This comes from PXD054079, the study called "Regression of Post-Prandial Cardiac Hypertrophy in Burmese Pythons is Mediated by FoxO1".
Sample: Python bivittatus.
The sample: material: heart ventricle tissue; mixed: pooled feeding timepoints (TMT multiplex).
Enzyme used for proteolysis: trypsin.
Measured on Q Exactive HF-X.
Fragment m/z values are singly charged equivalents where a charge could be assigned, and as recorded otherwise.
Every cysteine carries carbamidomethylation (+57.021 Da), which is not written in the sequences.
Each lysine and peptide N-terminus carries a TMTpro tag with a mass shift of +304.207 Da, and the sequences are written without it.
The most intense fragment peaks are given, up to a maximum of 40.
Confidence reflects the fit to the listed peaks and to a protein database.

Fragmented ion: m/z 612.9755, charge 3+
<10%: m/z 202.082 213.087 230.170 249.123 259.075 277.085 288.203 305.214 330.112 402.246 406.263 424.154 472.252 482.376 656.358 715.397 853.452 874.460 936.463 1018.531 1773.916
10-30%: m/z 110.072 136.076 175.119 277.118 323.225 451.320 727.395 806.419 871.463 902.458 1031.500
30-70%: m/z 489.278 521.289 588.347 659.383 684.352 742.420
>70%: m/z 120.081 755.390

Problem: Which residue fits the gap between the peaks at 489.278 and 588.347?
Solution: The gap amounts to 99.069; the matching residue is valine (V) at residue mass 99.068.

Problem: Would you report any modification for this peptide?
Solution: Yes; oxidation on M7.

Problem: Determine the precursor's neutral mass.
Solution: From (m/z − 1.00728) × 3 we get 1835.905 Da.

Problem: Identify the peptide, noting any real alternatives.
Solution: TDYAFEM(ox)AVSNIR (99%)

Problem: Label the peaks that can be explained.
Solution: 120.081 [immonium F]; 136.076 [immonium Y]; 175.119 [y1]; 202.082 [internal-SN]; 249.123 [internal-FE-CO]; 259.075 [internal-EM(ox)-H2O]; 277.085 [internal-EM(ox)]; 277.118 [internal-FE]; 288.203 [y2]; 305.214 [tag ion]; 402.246 [y3]; 406.263 [b1]; 424.154 [internal-FEM(ox)]; 472.252 [y4-NH3]; 489.278 [y4]; 521.289 [b2]; 588.347 [y5]; 656.358 [a3]; 659.383 [y6]; 684.352 [b3]; 727.395 [a4]; 742.420 [y7-CH4SO]; 755.390 [b4]; 806.419 [y7]; 871.463 [y8-CH4SO]; 874.460 [a5]; 902.458 [b5]; 1018.531 [y9-CH4SO]; 1031.500 [b6]

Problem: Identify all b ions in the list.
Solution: b1, b2, b3, b4, b5 and b6.